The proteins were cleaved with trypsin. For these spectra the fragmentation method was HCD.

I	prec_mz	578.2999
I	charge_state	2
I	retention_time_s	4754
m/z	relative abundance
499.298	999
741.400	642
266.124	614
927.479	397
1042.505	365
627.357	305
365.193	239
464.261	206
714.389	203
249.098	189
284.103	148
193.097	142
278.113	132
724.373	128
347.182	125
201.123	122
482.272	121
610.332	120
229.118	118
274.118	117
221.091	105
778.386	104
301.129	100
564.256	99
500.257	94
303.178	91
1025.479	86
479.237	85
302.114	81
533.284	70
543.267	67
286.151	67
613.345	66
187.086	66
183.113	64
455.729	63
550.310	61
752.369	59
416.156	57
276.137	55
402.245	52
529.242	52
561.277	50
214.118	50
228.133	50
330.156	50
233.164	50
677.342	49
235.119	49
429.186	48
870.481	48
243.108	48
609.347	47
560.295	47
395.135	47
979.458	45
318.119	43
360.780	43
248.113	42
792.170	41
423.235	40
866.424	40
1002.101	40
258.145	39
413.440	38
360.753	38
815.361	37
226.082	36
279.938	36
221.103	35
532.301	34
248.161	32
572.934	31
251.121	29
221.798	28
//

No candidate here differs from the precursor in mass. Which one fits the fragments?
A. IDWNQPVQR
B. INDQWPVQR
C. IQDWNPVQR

Chosen: A (IDWNQPVQR).

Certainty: 99%
Assignments: 201.123 = a2, 228.133 = int(VQ), 229.118 = b2, 243.108 = int(NQ), 274.118 = int(DW-CO), 286.151 = y2-NH3, 301.129 = int(WN), 302.114 = int(DW), 303.178 = y2, 402.245 = y3, 416.156 = int(DWN), 429.186 = int(WNQ), 455.729 = y7-NH3²⁺, 482.272 = y4-NH3, 499.298 = y4, 529.242 = b4, 610.332 = y5-NH3, 627.357 = y5, 724.373 = y6-NH3, 741.400 = y6, 927.479 = y7, 1025.479 = y8-NH3, 1042.505 = y8